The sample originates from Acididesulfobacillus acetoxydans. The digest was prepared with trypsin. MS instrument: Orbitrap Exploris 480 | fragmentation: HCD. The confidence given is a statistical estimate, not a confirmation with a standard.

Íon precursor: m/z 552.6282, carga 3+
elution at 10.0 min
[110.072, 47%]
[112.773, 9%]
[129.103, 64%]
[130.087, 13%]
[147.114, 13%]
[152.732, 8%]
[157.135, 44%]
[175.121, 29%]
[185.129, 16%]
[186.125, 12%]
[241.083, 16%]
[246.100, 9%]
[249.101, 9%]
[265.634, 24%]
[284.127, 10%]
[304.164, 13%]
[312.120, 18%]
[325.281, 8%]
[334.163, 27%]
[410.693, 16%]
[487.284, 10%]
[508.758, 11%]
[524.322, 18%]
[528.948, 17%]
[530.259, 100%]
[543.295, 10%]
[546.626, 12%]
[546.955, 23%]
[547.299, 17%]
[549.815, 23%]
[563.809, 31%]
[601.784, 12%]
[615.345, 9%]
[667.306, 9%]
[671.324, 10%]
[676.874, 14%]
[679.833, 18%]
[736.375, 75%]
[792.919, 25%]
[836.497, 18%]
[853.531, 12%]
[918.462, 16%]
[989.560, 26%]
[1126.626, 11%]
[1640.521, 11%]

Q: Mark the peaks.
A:
175.121,y1 +R
304.164,y2 +E
530.259,y4 +PE
265.634,y4++
334.163,y5++ +H
410.693,y6++ +H[Oxidation]
601.784,y10++
679.833,y11++ +R
736.375,y12++ +L
792.919,y13++ +L
528.948,y13+++
185.129,b2 +AL
836.497,b8
989.560,b9 +H[Oxidation]
1126.626,b10 +H
563.809,b10++
671.324,y11-NH3++
157.135,a2
546.626,prec-H2O+++
546.955,prec-NH3+++
110.072,immonium H

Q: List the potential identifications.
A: ALLRPVGEH[Oxidation]HPEER
Reliability: 0.90
Other candidates: nothing close